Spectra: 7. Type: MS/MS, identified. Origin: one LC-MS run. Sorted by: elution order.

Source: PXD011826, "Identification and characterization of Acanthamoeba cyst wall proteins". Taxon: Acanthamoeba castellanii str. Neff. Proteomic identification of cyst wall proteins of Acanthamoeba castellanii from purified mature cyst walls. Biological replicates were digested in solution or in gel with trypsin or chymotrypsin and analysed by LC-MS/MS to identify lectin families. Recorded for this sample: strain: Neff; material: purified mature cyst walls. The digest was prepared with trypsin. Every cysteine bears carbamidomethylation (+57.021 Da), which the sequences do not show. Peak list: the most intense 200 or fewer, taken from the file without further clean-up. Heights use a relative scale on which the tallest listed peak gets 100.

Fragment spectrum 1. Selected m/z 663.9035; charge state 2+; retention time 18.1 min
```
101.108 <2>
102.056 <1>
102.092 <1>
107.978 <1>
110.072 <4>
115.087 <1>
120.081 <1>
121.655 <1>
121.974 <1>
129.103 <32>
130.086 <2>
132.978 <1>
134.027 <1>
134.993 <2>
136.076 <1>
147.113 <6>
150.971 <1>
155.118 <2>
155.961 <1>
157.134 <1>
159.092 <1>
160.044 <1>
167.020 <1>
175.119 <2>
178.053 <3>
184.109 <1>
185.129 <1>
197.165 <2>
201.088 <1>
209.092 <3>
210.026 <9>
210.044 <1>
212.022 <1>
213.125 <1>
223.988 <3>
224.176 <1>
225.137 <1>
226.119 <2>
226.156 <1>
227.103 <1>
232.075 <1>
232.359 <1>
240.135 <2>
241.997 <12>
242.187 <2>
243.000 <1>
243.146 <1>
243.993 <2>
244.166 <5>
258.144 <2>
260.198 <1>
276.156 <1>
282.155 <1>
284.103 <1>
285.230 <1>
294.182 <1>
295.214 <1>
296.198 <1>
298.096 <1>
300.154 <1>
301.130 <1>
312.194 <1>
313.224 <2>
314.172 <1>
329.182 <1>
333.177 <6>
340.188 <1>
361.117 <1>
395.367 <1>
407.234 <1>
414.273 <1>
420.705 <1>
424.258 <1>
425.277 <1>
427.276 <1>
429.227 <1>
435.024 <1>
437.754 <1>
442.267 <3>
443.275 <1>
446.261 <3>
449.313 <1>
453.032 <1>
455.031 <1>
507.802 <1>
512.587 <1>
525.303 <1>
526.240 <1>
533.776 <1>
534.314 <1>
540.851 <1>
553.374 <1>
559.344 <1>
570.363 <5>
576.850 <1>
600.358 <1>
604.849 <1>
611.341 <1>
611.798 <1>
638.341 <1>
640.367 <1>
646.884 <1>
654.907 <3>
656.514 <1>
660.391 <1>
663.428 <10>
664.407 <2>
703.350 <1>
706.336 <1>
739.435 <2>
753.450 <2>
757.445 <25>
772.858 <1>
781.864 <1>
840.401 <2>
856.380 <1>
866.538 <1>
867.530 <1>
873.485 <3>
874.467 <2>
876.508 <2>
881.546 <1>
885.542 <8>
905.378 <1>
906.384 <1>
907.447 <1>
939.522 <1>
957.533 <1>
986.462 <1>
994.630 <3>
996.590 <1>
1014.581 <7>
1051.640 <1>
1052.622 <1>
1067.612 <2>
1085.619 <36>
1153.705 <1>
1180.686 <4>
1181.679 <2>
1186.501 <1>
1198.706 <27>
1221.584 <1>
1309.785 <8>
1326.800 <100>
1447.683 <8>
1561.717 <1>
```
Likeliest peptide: KLAEKPTLLGEK (almost certain, 99%)
Modifications: none
Chemical formula: C60H107N15O18
Precursor error: +0.4 ppm
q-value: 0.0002
From protein: Uncharacterized protein (ACA1_311650, L8GUI6)
Precursor neutral mass: 1325.792 Da
Peak annotations:
y1+	147.11
y2+	276.16
y3+	333.18
y4+	446.26
y5+	559.34
y6+	660.39
y7+	757.45
y8+	885.54
y9+	1014.58
y10+	1085.62
y11+	1198.71
b2+	242.19
b3+	313.22
b4+	442.27
b5+	570.36
b8+	881.55
b9+	994.63
b11+	1180.69
y1-H2O+	129.10
y1-NH3+	130.09
y2-H2O+	258.14
y7-H2O+	739.44
y8-H2O+	867.53
y10-H2O+	1067.61
y10-H2O++	534.31
b2-H2O+	224.18
b3-H2O+	295.21
b3-NH3+	296.20
b4-H2O+	424.26
a1+	101.11
a3+	285.23
a4+	414.27
parent+	1326.80
internal LA-CO	157.13
internal LA	185.13
internal AE	201.09
internal KP	226.16
internal PTL-H2O	294.18
internal LGE	300.15
internal PTL	312.19
internal LAE	314.17
internal AEK	329.18
internal PTLL	425.28
internal PTLLGE	611.34
imm(E)	102.06
b4+ isotope	443.28

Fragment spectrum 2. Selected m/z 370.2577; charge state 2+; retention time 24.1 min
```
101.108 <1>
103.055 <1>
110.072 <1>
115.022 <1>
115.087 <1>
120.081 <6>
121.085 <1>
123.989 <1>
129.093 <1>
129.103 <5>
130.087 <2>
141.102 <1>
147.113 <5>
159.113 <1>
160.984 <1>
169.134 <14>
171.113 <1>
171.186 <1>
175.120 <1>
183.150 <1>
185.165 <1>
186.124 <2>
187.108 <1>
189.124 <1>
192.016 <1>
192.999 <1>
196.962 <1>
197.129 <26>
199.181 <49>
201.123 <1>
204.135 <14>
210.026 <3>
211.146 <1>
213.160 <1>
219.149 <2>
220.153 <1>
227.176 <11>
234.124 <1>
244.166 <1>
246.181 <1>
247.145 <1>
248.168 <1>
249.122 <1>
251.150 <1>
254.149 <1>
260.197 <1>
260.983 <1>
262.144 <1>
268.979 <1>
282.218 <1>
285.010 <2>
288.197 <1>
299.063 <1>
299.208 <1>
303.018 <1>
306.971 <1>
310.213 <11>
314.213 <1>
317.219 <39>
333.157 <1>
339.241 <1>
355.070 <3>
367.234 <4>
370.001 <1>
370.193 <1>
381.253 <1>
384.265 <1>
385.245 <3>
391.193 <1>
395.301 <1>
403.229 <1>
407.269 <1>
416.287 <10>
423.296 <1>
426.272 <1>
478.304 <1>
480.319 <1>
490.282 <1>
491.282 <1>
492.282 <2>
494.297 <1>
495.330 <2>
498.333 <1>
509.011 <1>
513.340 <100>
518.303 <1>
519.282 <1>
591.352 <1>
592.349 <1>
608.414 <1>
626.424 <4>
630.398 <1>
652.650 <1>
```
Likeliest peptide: ILPVIGK (almost certain, 99%)
Modifications: none
Chemical formula: C36H66N8O8
Precursor error: +0.7 ppm
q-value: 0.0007
From protein: 40S ribosomal protein S7 (ACA1_036040, L8HEU0)
Precursor neutral mass: 738.501 Da
Peak annotations:
y1+	147.11
y2+	204.14
y3+	317.22
y4+	416.29
y5+	513.34
y6+	626.42
b2+	227.18
b4+	423.30
y1-H2O+	129.10
y1-NH3+	130.09
y2-H2O+	186.12
y2-NH3+	187.11
y3-H2O+	299.21
a2+	199.18
a4+	395.30
internal PV-CO	169.13
internal IG	171.11
internal LP-CO	183.15
internal VI-CO	185.17
internal PV	197.13
internal LP	211.15
internal VI	213.16
internal LPV	310.21
internal PVIG	367.23
imm(K)	101.11

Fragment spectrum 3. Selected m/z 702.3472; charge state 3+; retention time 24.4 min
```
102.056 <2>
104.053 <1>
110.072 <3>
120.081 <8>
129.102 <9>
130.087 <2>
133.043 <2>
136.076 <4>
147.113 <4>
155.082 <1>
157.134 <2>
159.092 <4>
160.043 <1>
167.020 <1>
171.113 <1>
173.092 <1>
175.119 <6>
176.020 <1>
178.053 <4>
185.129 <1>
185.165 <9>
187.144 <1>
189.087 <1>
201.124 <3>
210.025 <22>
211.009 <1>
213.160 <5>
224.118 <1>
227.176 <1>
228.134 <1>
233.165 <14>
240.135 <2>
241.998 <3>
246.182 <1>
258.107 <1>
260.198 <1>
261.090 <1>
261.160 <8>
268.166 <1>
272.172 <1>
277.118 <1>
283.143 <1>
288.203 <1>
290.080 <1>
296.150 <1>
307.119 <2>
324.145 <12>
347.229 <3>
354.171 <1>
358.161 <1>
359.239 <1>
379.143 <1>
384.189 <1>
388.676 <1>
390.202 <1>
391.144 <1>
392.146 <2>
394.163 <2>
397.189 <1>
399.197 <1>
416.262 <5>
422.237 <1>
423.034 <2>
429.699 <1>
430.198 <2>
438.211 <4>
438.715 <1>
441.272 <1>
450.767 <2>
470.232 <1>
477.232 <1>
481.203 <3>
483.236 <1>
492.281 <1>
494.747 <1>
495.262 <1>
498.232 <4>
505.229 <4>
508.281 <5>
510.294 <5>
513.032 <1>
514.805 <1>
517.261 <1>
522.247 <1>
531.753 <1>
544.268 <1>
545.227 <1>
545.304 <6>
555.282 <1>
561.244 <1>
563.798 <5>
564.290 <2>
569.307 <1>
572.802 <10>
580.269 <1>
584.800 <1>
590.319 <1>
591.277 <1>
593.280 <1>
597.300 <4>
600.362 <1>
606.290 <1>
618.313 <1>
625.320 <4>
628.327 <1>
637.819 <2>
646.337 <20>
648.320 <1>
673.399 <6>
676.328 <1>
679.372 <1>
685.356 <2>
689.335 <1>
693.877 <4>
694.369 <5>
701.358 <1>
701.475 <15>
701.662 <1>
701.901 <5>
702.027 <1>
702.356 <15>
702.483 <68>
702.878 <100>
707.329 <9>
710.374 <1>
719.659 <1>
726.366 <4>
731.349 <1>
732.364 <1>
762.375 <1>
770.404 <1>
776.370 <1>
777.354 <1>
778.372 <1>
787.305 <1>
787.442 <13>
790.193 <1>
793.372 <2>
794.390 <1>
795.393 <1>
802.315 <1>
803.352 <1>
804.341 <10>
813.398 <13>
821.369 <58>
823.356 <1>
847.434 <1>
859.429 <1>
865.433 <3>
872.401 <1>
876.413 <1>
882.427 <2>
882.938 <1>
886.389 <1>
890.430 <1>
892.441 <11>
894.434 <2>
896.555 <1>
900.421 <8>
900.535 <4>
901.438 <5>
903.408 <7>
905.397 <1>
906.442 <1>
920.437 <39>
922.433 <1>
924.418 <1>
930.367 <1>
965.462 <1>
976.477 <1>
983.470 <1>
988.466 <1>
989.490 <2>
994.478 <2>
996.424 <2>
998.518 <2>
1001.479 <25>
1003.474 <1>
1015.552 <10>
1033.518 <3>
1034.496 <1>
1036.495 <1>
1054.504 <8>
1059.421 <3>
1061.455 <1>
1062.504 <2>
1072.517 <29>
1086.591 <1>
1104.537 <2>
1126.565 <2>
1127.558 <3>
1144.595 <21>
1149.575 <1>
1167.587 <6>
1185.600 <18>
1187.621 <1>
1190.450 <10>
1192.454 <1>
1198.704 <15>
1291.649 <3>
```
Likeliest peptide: WHPTANNVLATSSTDYTVK (almost certain, 99%)
Modifications: none
Chemical formula: C93H141N25O31
Precursor error: -1.3 ppm
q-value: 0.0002
From protein: Coronin (ACA1_260020, L8GFZ9)
Precursor neutral mass: 2104.020 Da
Peak annotations:
y1+	147.11
y2+	246.18
y3+	347.23
y4+	510.29
y5+	625.32
y6+	726.37
y7+	813.40
y9+	1001.48
y10+	1072.52
y11+	1185.60
b2+	324.15
b4+	522.25
b5+	593.28
b6+	707.33
b6++	354.17
b7+	821.37
b8+	920.44
b9+	1033.52
b9++	517.26
y1-H2O+	129.10
y1-NH3+	130.09
y4-H2O+	492.28
y8-H2O+	882.43
y9-H2O+	983.47
y10-H2O+	1054.50
y11-H2O+	1167.59
b7-H2O+	803.35
b7-NH3+	804.34
b8-NH3+	903.41
b10-NH3++	544.27
b12-H2O++	637.82
a2+	296.15
a7+	793.37
a8+	892.44
internal TA-H2O	155.08
internal LA-CO	157.13
internal TA	173.09
internal LA	185.13
internal VL-CO	185.17
internal TS	189.09
internal TV	201.12
internal VL	213.16
internal PTAN	384.19
internal SSTD	391.14
internal ANNV	399.20
internal PTANN	498.23
internal PTANNV	597.30
imm(H)	110.07
imm(Y)	136.08
imm(W)	159.09

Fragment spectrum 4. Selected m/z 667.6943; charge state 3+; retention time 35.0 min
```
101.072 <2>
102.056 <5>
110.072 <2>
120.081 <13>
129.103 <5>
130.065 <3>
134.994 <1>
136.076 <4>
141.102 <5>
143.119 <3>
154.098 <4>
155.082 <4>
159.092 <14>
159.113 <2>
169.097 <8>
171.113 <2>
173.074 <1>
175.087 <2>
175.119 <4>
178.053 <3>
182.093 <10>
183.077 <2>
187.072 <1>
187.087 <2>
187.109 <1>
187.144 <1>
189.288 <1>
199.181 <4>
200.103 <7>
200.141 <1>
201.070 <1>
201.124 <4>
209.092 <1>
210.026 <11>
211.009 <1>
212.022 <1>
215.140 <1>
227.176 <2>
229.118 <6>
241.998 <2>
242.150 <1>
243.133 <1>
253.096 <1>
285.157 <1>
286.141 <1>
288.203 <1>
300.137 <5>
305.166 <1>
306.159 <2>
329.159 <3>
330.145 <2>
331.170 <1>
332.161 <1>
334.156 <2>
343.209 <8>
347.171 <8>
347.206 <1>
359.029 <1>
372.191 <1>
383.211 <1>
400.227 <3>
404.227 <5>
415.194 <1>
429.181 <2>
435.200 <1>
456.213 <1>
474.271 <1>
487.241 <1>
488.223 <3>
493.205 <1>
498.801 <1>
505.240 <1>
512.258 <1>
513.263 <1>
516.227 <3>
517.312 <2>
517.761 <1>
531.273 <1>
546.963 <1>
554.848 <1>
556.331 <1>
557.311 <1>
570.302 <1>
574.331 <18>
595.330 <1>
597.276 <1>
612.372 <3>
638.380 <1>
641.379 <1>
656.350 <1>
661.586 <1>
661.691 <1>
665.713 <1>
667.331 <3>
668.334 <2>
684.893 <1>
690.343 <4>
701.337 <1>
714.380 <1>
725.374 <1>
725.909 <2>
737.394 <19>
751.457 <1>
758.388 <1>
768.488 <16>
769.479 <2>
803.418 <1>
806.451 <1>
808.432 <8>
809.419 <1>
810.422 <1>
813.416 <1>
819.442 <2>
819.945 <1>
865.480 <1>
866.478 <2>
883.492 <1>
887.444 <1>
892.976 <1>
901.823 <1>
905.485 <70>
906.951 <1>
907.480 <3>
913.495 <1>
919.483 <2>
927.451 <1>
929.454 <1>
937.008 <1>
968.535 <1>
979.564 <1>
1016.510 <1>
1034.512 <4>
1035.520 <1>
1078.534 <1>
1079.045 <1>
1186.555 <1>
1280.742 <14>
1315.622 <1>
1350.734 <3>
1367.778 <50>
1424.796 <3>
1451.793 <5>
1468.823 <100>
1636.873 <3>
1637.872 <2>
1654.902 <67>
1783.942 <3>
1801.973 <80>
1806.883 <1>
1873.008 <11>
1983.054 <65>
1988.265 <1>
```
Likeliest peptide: QAFWTSGNLIDLVRPQR (almost certain, 99%)
Modifications: none
Chemical formula: C90H141N27O25
Precursor error: +0.9 ppm
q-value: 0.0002
From protein: Kazaltype serine protease inhibitor domain containing protein (ACA1_291590, L8HLQ2)
Precursor neutral mass: 2000.061 Da
Peak annotations:
y1+	175.12
y3+	400.23
y4+	556.33
y6+	768.49
y8++	498.80
y11+	1280.74
y12+	1367.78
y13+	1468.82
y14+	1654.90
y15+	1801.97
y16+	1873.01
y16++	937.01
b2+	200.10
b3+	347.17
y5-NH3+	638.38
y6-NH3+	751.46
y7-NH3+	866.48
y8-NH3+	979.56
y13-NH3+	1451.79
y13-H2O++	725.91
y14-NH3++	819.44
y15-NH3++	892.98
b2-H2O+	182.09
b2-NH3+	183.08
b3-H2O+	329.16
b3-NH3+	330.15
b4-NH3+	516.23
a1+	101.07
parent-H2O+++	661.69
internal LI-CO	199.18
internal ID-CO	201.12
internal LI	227.18
internal ID	229.12
internal GNL	285.16
internal FW-CO	306.16
internal FW	334.16
internal SGNL	372.19
internal FWT	435.20
imm(F)	120.08
imm(W)	159.09
y14-NH3++ isotope	819.95

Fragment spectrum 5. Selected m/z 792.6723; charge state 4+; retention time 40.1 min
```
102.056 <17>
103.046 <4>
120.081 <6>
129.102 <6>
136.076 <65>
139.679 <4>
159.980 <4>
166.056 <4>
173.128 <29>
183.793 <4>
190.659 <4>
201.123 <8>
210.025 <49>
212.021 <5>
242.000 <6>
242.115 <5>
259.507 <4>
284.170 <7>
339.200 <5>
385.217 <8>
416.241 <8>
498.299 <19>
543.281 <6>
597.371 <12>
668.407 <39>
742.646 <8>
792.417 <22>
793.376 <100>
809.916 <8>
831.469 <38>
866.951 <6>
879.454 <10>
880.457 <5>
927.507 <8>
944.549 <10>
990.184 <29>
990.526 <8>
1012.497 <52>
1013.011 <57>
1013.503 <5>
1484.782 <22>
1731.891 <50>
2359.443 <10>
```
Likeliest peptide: SLPPLWEQKPLQNETGLYELYAVLTHK (highly likely, 90%)
Modifications: none
Chemical formula: C148H227N35O42
Precursor error: -3.2 ppm
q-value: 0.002
From protein: Ubiquitin carboxyl-terminal hydrolase (ACA1_296830, L8HLL6)
Precursor neutral mass: 3166.660 Da
Peak annotations:
y2+	284.17
y3+	385.22
y4+	498.30
y5+	597.37
y6+	668.41
y7+	831.47
y7++	416.24
y8+	944.55
y25++++	742.65
b2+	201.12
y1-H2O+	129.10
y14-H2O++	809.92
y15-H2O++	866.95
a2+	173.13
internal PLQ	339.20
imm(E)	102.06
imm(Y)	136.08

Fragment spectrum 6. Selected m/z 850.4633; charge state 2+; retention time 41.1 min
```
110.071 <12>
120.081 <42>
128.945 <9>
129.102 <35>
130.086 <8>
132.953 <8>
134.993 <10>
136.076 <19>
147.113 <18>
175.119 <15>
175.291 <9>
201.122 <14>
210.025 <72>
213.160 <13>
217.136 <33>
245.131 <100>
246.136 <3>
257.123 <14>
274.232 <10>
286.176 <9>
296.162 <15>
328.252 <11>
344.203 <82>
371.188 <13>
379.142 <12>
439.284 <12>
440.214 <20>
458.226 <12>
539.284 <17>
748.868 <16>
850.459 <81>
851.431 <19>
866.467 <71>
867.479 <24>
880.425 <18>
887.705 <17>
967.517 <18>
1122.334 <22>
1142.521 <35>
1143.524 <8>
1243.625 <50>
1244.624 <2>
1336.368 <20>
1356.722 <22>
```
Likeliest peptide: MLVLFETPAGYALFK (highly likely, 90%)
Modifications: none
Chemical formula: C83H126N16O20S
Precursor error: +3.8 ppm
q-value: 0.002
From protein: Nucleolar protein 58 (ACA1_194930, L8H7G0)
Precursor neutral mass: 1698.912 Da
Peak annotations:
y1+	147.11
y8+	866.47
y9+	967.52
y11+	1243.63
y12+	1356.72
b2+	245.13
b3+	344.20
y1-H2O+	129.10
y1-NH3+	130.09
a2+	217.14
parent++	850.46
internal LV	213.16
imm(F)	120.08
imm(Y)	136.08
b2+ isotope	246.14
y11+ isotope	1244.62

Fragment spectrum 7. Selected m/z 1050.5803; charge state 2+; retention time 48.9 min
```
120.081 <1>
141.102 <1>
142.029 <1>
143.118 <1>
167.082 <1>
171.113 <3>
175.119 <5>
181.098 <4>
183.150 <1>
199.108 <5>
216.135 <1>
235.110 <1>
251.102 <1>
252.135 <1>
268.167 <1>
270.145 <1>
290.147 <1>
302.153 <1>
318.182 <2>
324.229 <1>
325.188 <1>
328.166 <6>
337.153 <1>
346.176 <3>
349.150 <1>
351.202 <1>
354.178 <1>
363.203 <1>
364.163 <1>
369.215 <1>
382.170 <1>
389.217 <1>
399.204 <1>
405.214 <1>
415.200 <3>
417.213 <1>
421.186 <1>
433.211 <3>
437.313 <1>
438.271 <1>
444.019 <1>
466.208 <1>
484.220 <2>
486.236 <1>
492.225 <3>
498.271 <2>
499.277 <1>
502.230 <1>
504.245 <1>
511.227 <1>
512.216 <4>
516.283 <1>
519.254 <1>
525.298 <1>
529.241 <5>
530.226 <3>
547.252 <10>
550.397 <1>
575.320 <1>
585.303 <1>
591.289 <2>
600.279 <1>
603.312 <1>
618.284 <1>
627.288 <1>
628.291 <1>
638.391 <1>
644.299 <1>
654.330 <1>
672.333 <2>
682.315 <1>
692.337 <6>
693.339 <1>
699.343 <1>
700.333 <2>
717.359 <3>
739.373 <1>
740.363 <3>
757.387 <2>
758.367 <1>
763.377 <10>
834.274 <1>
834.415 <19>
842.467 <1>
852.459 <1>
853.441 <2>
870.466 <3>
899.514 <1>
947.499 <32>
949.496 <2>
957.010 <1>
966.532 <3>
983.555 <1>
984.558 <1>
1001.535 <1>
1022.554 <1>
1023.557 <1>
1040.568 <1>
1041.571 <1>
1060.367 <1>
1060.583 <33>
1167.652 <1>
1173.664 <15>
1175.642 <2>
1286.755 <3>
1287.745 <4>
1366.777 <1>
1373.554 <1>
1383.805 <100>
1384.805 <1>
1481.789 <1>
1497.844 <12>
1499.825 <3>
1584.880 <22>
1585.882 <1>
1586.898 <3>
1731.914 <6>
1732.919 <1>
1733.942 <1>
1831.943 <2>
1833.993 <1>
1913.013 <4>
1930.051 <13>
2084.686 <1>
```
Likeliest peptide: VAPTFSNPLLILAATVAMDR (almost certain, 99%)
Modifications: none
Chemical formula: C95H158N24O27S
Precursor error: +0.5 ppm
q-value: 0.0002
From protein: C2 domain containing protein (ACA1_077030, L8GL98)
Precursor neutral mass: 2099.146 Da
Peak annotations:
y1+	175.12
y2+	290.15
y3+	421.19
y4+	492.23
y5+	591.29
y6+	692.34
y7+	763.38
y8+	834.42
y9+	947.50
y10+	1060.58
y11+	1173.66
y12+	1286.76
y13+	1383.81
y14+	1497.84
y15+	1584.88
y18+	1930.05
b2+	171.11
b3+	268.17
b4+	369.22
b5+	516.28
b6+	603.31
b7+	717.36
b10+	1040.57
y13-NH3+	1366.78
y18-NH3+	1913.01
y18-NH3++	957.01
b4-H2O+	351.20
b5-H2O+	498.27
b6-H2O+	585.30
b7-H2O+	699.34
b7-NH3+	700.33
a2+	143.12
a6+	575.32
internal PT-H2O	181.10
internal PT	199.11
internal APT-H2O	252.14
internal APT	270.15
internal VAM	302.15
internal PLL	324.23
internal NPL	325.19
internal PTF-H2O	328.17
internal PTF	346.18
internal FSN	349.15
internal APTF	417.21
internal PTFS	433.21
internal PLLI	437.31
internal NPLL	438.27
internal PTFSN	547.25
internal PLLIL	550.40
imm(F)	120.08
b5-H2O+ isotope	499.28
y6+ isotope	693.34
b10+ isotope	1041.57
y13+ isotope	1384.81
y15+ isotope	1585.88